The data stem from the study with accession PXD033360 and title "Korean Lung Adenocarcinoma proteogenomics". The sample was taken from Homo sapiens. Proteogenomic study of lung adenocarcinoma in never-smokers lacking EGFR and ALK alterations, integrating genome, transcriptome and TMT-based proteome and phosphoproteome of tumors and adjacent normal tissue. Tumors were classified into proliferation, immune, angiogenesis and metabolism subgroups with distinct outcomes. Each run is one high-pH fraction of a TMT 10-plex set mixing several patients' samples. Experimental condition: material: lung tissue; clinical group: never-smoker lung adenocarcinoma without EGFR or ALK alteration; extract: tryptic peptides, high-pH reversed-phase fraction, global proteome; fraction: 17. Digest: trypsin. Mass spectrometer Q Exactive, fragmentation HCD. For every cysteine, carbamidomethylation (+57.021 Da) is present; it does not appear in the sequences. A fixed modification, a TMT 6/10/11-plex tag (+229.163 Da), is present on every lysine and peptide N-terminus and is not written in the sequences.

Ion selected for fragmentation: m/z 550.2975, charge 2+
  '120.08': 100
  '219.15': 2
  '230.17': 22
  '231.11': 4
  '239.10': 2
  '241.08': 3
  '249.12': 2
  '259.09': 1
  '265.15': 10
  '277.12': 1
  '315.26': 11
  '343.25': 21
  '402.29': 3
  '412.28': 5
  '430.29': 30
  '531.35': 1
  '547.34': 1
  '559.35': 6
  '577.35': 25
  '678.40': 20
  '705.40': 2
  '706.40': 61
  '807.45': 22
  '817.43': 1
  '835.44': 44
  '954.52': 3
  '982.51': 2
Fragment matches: 265.15 -> y2 | 343.25 -> b1 | 430.29 -> b2 | 577.35 -> b3 | 706.40 -> b4 | 835.44 -> b5 | 982.51 -> b6 | 412.28 -> b2-H2O | 559.35 -> b3-H2O | 817.43 -> b5-H2O | 315.26 -> a1 | 402.29 -> a2 | 678.40 -> a4 | 807.45 -> a5 | 954.52 -> a6 | 241.08 -> internal-EE-H2O | 249.12 -> internal-FE-CO | 259.09 -> internal-EE | 277.12 -> internal-FE | 120.08 -> imm(F) | 230.17 -> cleaved tag
Possible sequences:
- ISFEEFV | 99%
Modifications: only the fixed ones | Theoretical neutral mass: 1098.5800 Da | Precursor mass error: +0.4 ppm | Protein: Plastin-1 (PLS1, Q14651) | Location: 71-77 | Organism: Homo sapiens | Measured neutral mass: 1098.580 Da | Termini: one end was not made by the enzyme | Order not fixed by the main ion series: none